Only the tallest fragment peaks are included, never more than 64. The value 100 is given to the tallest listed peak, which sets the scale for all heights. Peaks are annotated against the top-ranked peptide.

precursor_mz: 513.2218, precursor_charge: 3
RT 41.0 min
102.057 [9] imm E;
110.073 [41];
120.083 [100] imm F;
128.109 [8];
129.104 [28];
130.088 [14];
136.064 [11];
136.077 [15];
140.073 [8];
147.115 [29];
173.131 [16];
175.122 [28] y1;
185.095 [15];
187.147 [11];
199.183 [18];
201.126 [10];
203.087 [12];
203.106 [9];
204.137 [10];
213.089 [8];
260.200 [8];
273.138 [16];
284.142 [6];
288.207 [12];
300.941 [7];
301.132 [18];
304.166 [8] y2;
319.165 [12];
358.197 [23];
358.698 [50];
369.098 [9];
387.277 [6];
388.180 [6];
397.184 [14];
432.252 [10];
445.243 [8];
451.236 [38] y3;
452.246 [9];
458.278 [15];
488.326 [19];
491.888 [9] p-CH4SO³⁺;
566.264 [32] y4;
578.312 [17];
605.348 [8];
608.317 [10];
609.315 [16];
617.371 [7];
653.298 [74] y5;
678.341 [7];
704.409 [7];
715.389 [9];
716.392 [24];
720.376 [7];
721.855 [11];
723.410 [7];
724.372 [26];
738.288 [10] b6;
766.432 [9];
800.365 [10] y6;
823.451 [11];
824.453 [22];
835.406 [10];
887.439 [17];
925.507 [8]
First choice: MM(+15.99)DKDTFSDFER, 50%; alternatively M(+15.99)MDKDTFSDFER, 50%

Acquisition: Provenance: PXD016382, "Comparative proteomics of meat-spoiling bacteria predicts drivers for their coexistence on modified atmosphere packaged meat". Sample conditions: material: bacterial cells; medium: meat simulation medium; time: exponential growth phase. The peptides result from digestion with trypsin. Fragmentation: HCD; instrument: Q Exactive HF-X.